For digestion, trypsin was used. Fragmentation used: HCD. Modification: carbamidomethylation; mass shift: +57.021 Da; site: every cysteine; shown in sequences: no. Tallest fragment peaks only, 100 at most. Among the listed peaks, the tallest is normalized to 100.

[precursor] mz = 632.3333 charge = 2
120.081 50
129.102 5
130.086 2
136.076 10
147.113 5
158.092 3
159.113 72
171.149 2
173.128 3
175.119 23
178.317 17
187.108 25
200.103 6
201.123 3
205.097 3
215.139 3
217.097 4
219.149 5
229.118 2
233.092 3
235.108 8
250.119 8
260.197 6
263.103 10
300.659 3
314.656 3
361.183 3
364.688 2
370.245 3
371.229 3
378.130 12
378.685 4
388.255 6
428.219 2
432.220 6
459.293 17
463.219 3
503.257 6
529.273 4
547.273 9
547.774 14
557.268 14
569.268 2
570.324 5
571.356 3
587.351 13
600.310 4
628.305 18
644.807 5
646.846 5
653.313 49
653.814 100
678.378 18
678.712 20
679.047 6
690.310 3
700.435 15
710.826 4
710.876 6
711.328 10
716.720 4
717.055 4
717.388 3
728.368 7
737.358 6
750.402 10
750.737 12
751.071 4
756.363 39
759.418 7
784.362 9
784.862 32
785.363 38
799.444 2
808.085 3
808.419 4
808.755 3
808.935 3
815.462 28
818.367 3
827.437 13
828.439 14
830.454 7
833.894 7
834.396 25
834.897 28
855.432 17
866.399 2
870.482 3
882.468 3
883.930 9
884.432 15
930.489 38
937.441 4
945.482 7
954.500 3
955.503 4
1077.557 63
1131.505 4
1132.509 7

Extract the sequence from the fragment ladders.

The neutral mass of the precursor (m/z 632.3333, 2+) is 1262.652 Da.

y series, read from the C-terminus, beginning at water plus a proton (19.018):
y1 147.113: +128.095 = K
y2 260.197: +113.084 = L/I
y3 388.255: +128.058 = Q
y4 459.293: +71.038 = A
y5 587.351: +128.058 = Q
y6 700.435: +113.084 = L/I
y7 815.462: +115.027 = D
y8 930.489: +115.027 = D
y9 1077.557: +147.068 = F
What is left from the last y ion to MH+: 186.10 = tentatively S + V, order unknown

Sequence with mass gaps: <gap 186.10>FDDLQAQLK. L = Leu or Ile.

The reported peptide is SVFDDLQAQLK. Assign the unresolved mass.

186.10 = SV (calculated 186.100)
Total: 1262.651 Da calculated, 1262.652 Da from the precursor.

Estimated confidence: high
Peak labels:
  120.081 imm. F
  129.102 y1-H2O
  130.086 y1-NH3
  147.113 y1
  159.113 a2
  187.108 b2
  260.197 y2
  370.245 y3-H2O
  371.229 y3-NH3
  378.130 int FDD
  388.255 y3
  459.293 y4
  570.324 y5-NH3
  587.351 y5
  700.435 y6
  815.462 y7
  930.489 y8
  1077.557 y9
Probable co-eluting peptide: DRDGLAQVVFDPDRAESFAAADR (4+), giving y1 175.119, y3 361.183, y4 432.220, y5 503.257, b5 557.268, b6 628.305, y7 737.358, b7 756.363, b8 855.432, y8 866.399, y9 937.441, b9 954.500